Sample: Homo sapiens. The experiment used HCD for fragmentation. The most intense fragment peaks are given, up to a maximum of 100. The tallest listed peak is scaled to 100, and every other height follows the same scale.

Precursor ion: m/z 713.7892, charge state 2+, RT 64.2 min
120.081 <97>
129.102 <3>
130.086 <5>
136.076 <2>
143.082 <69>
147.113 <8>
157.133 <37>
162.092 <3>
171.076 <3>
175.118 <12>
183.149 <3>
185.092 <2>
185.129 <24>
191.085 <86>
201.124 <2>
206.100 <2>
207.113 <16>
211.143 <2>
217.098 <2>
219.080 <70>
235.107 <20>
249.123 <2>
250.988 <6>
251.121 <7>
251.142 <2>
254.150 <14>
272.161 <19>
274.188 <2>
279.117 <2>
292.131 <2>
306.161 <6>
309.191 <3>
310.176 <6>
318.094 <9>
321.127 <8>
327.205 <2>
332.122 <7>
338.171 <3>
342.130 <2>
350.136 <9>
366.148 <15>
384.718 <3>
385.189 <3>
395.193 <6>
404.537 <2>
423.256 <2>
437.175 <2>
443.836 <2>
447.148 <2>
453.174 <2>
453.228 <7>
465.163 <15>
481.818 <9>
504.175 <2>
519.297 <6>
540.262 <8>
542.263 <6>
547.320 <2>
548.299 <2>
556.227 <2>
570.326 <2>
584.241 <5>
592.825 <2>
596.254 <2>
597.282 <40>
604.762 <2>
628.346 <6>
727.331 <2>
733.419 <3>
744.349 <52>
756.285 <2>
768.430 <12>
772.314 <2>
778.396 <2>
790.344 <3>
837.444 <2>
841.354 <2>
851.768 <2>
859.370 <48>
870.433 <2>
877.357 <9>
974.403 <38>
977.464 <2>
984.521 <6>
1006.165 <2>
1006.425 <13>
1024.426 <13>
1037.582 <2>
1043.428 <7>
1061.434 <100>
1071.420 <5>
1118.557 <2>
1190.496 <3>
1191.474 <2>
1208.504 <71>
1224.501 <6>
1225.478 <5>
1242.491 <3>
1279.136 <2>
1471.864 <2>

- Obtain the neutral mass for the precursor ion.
  The neutral mass is 1425.564 Da, from (m/z − 1.00728) × 2.

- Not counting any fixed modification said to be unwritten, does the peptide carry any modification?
  The answer is no.

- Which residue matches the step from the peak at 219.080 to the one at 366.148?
  Observed 147.068, residue mass 147.068, matched to phenylalanine (F).

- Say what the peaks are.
    175.118 y1+ +R
  306.161 y2+ +M
  453.228 y3+ +F
  540.262 y4+ +S
  597.282 y5+ +G
  744.349 y6+ +F
  859.370 y7+ +D
  974.403 y8+ +D
  1061.434 y9+ +S
  1208.504 y10+ +F
  604.762 y10++
  219.080 b2+ +SM
  366.148 b3+ +F
  1043.428 y9-H2O+
  1190.496 y10-H2O+
  1191.474 y10-NH3+
  191.085 a2+
  207.113 FS-CO internal
  217.098 FS-H2O internal
  235.107 FS internal
  251.121 MF-CO internal
  279.117 MF internal
  292.131 FGS internal
  318.094 SDD internal
  332.122 FSD-H2O internal
  350.136 FSD internal
  465.163 FSDD internal
  120.081 imm F

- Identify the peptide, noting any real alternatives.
  SMFSDDFGSFMR
Conf.: 0.99

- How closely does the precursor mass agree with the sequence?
  The computed m/z is 713.7919; the error is therefore -3.8 ppm.

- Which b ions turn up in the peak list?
  b2 and b3.

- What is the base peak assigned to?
  mz=1061.434; ion=y9+; description=the last 9 residues (SDDFGSFMR), charge 1+